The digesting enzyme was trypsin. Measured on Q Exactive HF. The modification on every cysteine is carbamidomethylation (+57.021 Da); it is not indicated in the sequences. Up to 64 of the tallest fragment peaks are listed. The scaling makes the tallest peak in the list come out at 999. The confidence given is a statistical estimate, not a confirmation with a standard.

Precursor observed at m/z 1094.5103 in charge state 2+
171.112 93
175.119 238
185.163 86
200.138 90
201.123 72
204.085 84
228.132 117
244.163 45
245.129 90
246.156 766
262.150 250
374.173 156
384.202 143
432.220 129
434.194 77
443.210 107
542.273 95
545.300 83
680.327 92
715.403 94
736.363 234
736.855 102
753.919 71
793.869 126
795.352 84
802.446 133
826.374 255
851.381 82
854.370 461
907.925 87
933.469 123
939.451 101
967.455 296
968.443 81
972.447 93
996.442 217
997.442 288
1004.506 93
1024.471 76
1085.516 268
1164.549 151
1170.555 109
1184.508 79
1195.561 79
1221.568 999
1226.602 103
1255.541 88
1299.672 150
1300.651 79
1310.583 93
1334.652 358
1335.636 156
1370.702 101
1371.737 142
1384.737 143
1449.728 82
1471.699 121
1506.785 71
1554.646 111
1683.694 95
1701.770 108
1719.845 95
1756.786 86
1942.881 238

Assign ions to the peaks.
y12	1221.568
y2	246.156
b7	854.370
y13	1334.652
b8	967.455
precursor-H2O++	1085.516
a7	826.374
b18	1942.881
y1	175.119
y14++	736.363
b3	374.173
y11	1164.549
y8	802.446
y4	432.220
y15++	793.869
y9	933.469
y14	1471.699
y16	1701.770
a8	939.451
y7	715.403
y10	1004.506
y18++	972.447
internal IG	171.112
b2	245.129
b11	1255.541
y17++	907.925
b16	1756.786
y5	545.300
y16++	851.381
b10	1184.508
b9	1024.471

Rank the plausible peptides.
IMEIDDHIGCAMSGLIADAR, probability 0.99

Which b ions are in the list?
b2, b3, b7, b8, b9, b10, b11, b16 and b18.

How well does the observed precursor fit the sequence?
Referenced to the computed m/z of 1094.5134, the error is -2.8 ppm.